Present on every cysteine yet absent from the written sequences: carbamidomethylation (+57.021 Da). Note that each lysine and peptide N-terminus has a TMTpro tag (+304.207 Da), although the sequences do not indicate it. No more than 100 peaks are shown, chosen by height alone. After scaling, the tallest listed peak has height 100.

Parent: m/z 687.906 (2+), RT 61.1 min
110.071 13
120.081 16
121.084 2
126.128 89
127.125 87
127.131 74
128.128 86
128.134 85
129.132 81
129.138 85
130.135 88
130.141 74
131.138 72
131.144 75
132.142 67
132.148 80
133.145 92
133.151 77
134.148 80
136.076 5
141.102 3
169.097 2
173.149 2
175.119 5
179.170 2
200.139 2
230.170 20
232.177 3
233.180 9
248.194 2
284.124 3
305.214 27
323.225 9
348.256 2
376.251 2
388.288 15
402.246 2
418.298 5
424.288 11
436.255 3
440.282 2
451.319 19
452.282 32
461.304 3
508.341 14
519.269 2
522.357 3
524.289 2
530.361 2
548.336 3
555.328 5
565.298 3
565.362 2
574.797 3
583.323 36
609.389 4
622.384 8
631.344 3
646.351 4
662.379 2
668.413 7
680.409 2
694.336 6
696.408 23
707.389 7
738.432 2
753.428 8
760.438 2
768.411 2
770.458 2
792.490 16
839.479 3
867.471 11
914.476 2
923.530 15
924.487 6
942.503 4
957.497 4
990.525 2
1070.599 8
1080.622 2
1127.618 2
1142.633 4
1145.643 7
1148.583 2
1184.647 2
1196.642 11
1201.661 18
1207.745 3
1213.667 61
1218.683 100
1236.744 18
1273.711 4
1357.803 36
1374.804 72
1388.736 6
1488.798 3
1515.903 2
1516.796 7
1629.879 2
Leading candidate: FMIGNGK
How sure: 99%
Modifications: only the fixed ones; Theoretical neutral mass: 1373.7986 Da; Bonds covered: 6 of 6; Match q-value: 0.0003; From protein: Sterol-4-alpha-carboxylate 3-dehydrogenase, decarboxylating (Nsdhl, Q5PPL3); Measured neutral mass: 1373.797 Da; Stretches of unproven order: none
Ion assignments:
120.081: Imm-F
121.084: Imm-F isotope
126.128: tag reporter
127.125: tag reporter
127.131: tag reporter
128.128: tag reporter
128.134: tag reporter
129.132: tag reporter
129.138: tag reporter
130.135: tag reporter
130.141: tag reporter
131.138: tag reporter
131.144: tag reporter
132.142: tag reporter
132.148: tag reporter
133.145: tag reporter
133.151: tag reporter
134.148: tag reporter
305.214: whole tag
424.288: a1
451.319: y1
452.282: b1
508.341: y2
555.328: a2
583.323: b2
622.384: y3
662.379: y4-NH3
668.413: a3
696.408: b3
753.428: b4
792.490: y5
839.479: a5
867.471: b5
923.530: y6
924.487: b6
1374.804: p

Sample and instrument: Species of origin: Rattus norvegicus. Conditions of this sample: material: hippocampus; time: young adult (8 weeks old at start); tmt mix: ethanol gavage and water gavage rats; fraction: 21. Proteolysis: trypsin. MS/MS acquired on Q Exactive HF.